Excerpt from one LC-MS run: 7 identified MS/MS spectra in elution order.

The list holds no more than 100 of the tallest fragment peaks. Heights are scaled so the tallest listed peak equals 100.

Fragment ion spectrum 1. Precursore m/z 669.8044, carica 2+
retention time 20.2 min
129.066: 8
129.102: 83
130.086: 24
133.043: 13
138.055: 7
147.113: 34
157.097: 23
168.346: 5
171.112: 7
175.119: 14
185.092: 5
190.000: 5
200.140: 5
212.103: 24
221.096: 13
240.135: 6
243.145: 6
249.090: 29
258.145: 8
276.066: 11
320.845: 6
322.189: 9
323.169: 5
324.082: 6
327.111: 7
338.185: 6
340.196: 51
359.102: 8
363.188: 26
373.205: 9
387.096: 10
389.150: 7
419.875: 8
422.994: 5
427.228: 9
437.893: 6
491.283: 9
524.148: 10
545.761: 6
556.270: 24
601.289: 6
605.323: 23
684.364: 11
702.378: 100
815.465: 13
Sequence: M[Oxidation]TC[Carbamidomethyl]DIPNKSEK
Estimated confidence: 99%
Matched intensity: 76% | Cleavages seen: 7 of 10 | Measured neutral mass: 1337.594 Da
What each peak is:
ion	m/z
y1-H2O	129.10
y1-NH3	130.09
immonium C(cam)	133.04
y1	147.11
b2-CH4SO	185.09
int PN	212.10
a2	221.10
int NK	243.15
b2	249.09
y2-H2O	258.15
int C[Carbamidomethyl]D	276.07
int PNK	340.20
y3	363.19
int C[Carbamidomethyl]DI	389.15
int PNKS	427.23
y4	491.28
b4	524.15
y9²⁺	545.76
int PNKSE	556.27
y5	605.32
y6-H2O	684.36
y6	702.38
y7	815.47

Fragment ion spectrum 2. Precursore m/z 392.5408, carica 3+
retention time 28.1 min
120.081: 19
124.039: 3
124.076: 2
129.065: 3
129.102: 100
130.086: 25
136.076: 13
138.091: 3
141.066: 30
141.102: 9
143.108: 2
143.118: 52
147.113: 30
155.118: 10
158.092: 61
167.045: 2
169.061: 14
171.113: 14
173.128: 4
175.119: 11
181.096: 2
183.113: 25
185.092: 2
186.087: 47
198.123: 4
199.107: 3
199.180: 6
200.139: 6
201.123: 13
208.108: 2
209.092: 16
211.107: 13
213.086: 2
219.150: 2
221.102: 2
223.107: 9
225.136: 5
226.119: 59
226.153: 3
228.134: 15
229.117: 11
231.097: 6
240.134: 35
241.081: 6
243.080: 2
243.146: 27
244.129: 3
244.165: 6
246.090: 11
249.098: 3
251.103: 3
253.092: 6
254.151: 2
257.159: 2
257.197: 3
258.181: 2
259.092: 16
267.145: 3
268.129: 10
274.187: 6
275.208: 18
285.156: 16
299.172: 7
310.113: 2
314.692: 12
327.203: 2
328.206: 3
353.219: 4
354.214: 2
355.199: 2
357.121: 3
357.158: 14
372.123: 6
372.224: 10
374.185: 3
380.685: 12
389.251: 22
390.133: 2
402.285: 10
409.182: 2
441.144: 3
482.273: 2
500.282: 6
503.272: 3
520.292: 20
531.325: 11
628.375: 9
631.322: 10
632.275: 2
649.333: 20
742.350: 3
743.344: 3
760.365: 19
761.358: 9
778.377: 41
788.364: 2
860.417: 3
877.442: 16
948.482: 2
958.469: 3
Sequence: INAVEEMNKK
Estimated confidence: 99%
Matched intensity: 37% | Cleavages seen: 8 of 9 | Measured neutral mass: 1174.601 Da
What each peak is:
ion	m/z
y1-H2O	129.10
y1-NH3	130.09
y1	147.11
a2	200.14
b2-NH3	211.11
b2	228.13
y2-H2O	257.20
y2-NH3	258.18
y2	275.21
int NAV	285.16
b3	299.17
int EEM-H2O	372.12
y3-NH3	372.22
int MNK	374.19
y6-H2O²⁺	380.69
y3	389.25
int EEM	390.13
y4	520.29
y5-H2O	631.32
y5	649.33
y6-H2O	760.37
y6	778.38
y7-NH3	860.42
y7	877.44
y8	948.48

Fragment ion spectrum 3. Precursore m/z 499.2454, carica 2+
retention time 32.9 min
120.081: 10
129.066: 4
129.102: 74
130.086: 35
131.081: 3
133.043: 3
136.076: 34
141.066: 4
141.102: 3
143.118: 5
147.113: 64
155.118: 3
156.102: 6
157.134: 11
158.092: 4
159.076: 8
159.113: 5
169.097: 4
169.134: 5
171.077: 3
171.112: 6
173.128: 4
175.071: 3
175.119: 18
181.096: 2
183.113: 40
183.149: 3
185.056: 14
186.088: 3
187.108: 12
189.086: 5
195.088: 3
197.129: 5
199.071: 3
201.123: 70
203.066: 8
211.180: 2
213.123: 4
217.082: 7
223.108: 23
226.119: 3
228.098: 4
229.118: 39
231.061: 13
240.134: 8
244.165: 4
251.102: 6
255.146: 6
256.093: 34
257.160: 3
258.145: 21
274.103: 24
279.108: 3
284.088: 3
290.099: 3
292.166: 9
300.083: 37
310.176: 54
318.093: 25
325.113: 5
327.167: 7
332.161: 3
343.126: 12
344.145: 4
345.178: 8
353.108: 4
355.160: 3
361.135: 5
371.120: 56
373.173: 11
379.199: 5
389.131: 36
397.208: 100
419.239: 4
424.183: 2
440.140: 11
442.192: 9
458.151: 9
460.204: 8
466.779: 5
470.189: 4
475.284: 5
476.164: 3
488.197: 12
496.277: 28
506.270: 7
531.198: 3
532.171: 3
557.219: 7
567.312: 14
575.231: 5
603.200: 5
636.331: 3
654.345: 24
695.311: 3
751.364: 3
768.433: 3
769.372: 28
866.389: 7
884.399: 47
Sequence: IDDSAVSYK
Estimated confidence: 99%
Matched intensity: 72% | Cleavages seen: 8 of 8 | Measured neutral mass: 996.476 Da
What each peak is:
ion	m/z
y1-H2O	129.10
y1-NH3	130.09
int SA-CO	131.08
immonium Y	136.08
int SA-H2O	141.07
int AV-CO	143.12
y1	147.11
int SA	159.08
int VS-CO	159.11
int VS-H2O	169.10
int AV	171.11
int DS-CO	175.07
int DS-H2O	185.06
int VS	187.11
a2	201.12
int DS	203.07
int SY-CO	223.11
b2	229.12
int DD	231.06
int SAV-H2O	240.13
int SY	251.10
int DSA-H2O	256.09
int SAV	258.15
int DSA	274.10
y2-H2O	292.17
int DDS-H2O	300.08
y2	310.18
int DDS	318.09
b3	344.15
int SAVS	345.18
int DSAV	373.17
y3-H2O	379.20
int DDSA	389.13
y3	397.21
y4	496.28
y5	567.31
y6-H2O	636.33
y6	654.35
y7-H2O	751.36
y7	769.37
y8-H2O	866.39
y8	884.40

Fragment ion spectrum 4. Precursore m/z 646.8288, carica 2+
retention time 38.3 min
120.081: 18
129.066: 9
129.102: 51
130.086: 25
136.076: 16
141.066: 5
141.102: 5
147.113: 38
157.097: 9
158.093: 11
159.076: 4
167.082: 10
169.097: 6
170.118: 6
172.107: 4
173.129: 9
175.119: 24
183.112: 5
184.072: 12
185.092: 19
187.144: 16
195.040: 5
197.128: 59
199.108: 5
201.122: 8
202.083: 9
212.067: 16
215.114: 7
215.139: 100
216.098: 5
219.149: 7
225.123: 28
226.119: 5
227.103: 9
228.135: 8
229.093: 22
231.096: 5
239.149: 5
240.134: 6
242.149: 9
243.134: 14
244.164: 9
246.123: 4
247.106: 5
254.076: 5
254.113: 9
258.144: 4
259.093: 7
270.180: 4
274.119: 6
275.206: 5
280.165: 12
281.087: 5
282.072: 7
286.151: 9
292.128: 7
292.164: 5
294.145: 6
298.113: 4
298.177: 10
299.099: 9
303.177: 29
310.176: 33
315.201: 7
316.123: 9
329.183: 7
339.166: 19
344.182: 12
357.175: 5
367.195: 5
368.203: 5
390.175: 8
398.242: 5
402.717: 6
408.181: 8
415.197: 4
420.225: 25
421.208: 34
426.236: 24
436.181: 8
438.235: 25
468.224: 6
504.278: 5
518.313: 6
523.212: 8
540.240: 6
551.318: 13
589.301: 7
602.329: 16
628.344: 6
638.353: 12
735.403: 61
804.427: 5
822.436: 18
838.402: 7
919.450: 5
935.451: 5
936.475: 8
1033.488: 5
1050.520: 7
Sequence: ELNNSPSIQYK
Estimated confidence: 99%
Matched intensity: 62% | Cleavages seen: 9 of 10 | Measured neutral mass: 1291.643 Da
What each peak is:
ion	m/z
y1-H2O	129.10
y1-NH3	130.09
immonium Y	136.08
y1	147.11
int SP-CO	157.10
int SP-H2O	167.08
int SI-CO	173.13
int SI-H2O	183.11
int NS-H2O	184.07
int SP	185.09
int SI	201.12
int NS	202.08
a2	215.14
b2-H2O	225.12
int LN	228.14
int NN	229.09
int IQ	242.15
b2	243.13
int PSI-H2O	280.17
int QY	292.13
y2-H2O	292.16
int NNS-H2O	298.11
int PSI	298.18
y2	310.18
int NNS	316.12
a3	329.18
b3-H2O	339.17
b3	357.18
y6²⁺	368.20
y7-H2O²⁺	402.72
y3-H2O	420.23
y3-NH3	421.21
int PSIQ	426.24
y3	438.24
b5-H2O	540.24
y4	551.32
int PSIQY	589.30
y5	638.35
y6	735.40
y7-H2O	804.43
y7	822.44
y8-NH3	919.45
y8	936.48
y9-NH3	1033.49
y9	1050.52

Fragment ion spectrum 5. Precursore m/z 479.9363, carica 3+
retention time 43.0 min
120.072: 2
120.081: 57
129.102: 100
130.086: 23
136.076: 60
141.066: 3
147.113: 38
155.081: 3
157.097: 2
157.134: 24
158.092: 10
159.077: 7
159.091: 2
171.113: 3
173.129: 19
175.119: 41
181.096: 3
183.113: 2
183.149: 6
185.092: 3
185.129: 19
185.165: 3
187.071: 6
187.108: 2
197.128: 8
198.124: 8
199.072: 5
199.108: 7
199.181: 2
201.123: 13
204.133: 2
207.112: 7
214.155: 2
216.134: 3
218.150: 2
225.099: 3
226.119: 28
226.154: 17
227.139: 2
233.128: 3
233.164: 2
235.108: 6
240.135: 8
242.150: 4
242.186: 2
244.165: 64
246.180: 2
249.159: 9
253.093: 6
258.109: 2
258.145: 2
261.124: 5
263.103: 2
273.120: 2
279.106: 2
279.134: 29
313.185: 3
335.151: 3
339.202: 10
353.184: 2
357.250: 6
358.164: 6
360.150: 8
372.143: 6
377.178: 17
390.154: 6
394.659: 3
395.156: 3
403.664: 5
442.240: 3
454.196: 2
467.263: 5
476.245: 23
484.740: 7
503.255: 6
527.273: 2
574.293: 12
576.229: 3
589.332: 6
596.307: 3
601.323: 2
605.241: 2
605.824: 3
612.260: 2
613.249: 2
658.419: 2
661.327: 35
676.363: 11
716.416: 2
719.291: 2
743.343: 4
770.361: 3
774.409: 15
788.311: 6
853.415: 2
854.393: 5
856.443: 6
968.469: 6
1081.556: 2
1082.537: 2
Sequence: IPQLQEKEDIPK
Estimated confidence: 90%
Matched intensity: 29% | Cleavages seen: 6 of 11 | Measured neutral mass: 1436.787 Da
What each peak is:
ion	m/z
y1-H2O	129.10
y1-NH3	130.09
y1	147.11
a2	183.15
y2-H2O	226.15
y2-NH3	227.14
y2	244.17
b3	339.20
y3	357.25
y11³⁺	442.24
y5	601.32
y10-NH3²⁺	605.82
b9	1081.56

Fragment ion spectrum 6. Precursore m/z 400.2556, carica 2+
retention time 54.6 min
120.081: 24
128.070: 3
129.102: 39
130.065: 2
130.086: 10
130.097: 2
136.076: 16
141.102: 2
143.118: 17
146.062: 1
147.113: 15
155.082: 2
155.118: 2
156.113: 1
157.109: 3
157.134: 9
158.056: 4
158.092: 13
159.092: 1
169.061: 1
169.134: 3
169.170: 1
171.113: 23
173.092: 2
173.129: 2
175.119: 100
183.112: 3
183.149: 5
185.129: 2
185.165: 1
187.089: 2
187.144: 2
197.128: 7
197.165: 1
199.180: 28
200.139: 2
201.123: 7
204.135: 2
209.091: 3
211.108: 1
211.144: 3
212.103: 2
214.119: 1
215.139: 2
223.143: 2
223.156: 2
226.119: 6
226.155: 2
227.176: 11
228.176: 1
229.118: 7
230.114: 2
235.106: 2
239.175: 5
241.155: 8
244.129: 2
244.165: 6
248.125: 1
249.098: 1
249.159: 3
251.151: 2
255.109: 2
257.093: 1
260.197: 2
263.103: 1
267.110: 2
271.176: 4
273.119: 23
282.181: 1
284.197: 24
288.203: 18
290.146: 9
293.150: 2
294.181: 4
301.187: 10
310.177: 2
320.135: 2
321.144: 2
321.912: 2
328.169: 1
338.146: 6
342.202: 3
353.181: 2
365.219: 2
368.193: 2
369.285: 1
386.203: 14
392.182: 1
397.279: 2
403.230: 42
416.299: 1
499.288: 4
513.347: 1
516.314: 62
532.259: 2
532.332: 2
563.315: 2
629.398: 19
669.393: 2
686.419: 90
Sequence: IGIIIDR
Estimated confidence: 99%
Matched intensity: 62% | Cleavages seen: 6 of 6 | Measured neutral mass: 798.497 Da
What each peak is:
ion	m/z
a2	143.12
y1-H2O	157.11
y1-NH3	158.09
b2	171.11
y1	175.12
int II-CO	199.18
int ID-CO	201.12
int II	227.18
int ID	229.12
y2-NH3	273.12
b3	284.20
y2	290.15
int IID	342.20
a4	369.29
y3-NH3	386.20
b4	397.28
y3	403.23
y4-NH3	499.29
y4	516.31
y5	629.40
y6-NH3	669.39
y6	686.42

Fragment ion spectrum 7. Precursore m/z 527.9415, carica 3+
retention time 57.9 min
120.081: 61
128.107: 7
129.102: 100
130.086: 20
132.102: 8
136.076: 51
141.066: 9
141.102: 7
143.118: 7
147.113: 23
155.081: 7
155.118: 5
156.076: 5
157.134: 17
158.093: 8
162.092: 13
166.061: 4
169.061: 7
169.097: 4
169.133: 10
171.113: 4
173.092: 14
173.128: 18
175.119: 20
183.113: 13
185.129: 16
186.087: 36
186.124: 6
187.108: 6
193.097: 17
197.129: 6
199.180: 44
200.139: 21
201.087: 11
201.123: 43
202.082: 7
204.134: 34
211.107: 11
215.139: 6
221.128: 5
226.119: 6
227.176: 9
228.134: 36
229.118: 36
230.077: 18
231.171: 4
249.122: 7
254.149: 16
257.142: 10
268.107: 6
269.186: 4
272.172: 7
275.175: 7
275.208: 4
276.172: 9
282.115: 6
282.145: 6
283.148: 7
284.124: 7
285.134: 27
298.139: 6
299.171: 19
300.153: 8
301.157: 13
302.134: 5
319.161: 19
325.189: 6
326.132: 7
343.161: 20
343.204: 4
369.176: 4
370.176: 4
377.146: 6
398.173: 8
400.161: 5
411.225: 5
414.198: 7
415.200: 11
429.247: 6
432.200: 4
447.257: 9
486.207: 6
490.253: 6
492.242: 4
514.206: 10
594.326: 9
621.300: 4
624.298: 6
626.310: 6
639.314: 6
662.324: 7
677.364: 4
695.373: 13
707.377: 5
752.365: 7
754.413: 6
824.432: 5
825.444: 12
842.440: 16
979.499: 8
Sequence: IINDFHFTFKDGK
Estimated confidence: 99%
Matched intensity: 36% | Cleavages seen: 10 of 12 | Measured neutral mass: 1580.803 Da
What each peak is:
ion	m/z
immonium F	120.08
y1-H2O	129.10
y1-NH3	130.09
y1	147.11
y2-H2O	186.12
y2-NH3	187.11
a2	199.18
y2	204.13
b2	227.18
y3-NH3	302.13
y3	319.16
int IND	343.16
int NDF	377.15
int DFH	400.16
y4-H2O	429.25
int FHF	432.20
y4	447.26
y8²⁺	490.25
int TFKD	492.24
int NDFH	514.21
y5	594.33
y10²⁺	621.30
y6-H2O	677.36
y6	695.37
y7-H2O	824.43
y7	842.44
y8	979.50

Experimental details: Sample organism: Treponema denticola ATCC 35405. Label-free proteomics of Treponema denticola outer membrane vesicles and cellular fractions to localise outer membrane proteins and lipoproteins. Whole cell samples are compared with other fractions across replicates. Recorded for this sample: strain: ATCC 35405. The proteins underwent trypsin digestion. Instrument | Q Exactive.